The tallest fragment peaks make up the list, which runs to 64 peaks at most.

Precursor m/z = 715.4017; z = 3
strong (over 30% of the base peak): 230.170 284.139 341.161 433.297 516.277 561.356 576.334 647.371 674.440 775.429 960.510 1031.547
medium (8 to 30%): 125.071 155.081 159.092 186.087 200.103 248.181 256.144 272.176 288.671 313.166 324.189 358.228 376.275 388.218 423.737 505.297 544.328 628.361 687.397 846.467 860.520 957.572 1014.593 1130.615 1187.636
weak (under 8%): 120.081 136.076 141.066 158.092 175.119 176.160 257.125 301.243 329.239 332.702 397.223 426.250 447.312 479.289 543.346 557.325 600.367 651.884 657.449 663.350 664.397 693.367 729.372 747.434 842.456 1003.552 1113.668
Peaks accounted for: 376.275 [y1], 433.297 [y2], 561.356 [y3], 674.440 [y4], 860.520 [y5], 957.572 [y6], 479.289 [y6++], 1014.593 [y7], 1113.668 [y8], 358.228 [b1], 505.297 [b2], 576.334 [b3], 647.371 [b4], 775.429 [b5], 846.467 [b6], 960.510 [b7], 1031.547 [b8], 1130.615 [b9], 1187.636 [b10], 543.346 [y3-H2O], 544.328 [y3-NH3], 747.434 [a5], 1003.552 [a8], 155.081 [int(GP)], 158.092 [int(AN-CO)], 186.087 [int(AN)], 200.103 [int(AQ)], 256.144 [int(PW-CO)], 257.125 [int(ANA)], 284.139 [int(PW)], 341.161 [int(GPW)], 397.223 [int(PWI)], 120.081 [imm(F)], 159.092 [imm(W)], 230.170 [tag ion]
Top candidate: [TMT6plex]-QFAAQANAVGPWIQGK[TMT6plex], 0.99
Modifications: a TMT 6/10/11-plex tag on the N-terminus and a TMT 6/10/11-plex tag on K16
Chemical formula: C93[13C]8H156N24[15N]2O25
Monoisotopic mass: 2143.1944 Da
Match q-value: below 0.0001
From protein: Actinin alpha 3 (ACTN3, E7D103)
Location: 649-664
Protein's organism: Equus caballus
Measured neutral mass: 2143.183 Da
Residues the ladder does not order: none

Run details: This one is from Equus caballus. Sample details: strain: Warmblood; material: gluteus medius muscle; mixed groups: myofibrillar myopathy and control horses in one TMT10 set; extract: RIPA buffer protein extract, tryptic peptides. Peptides were generated by digestion with trypsin. The instrument in this experiment was Q Exactive HF.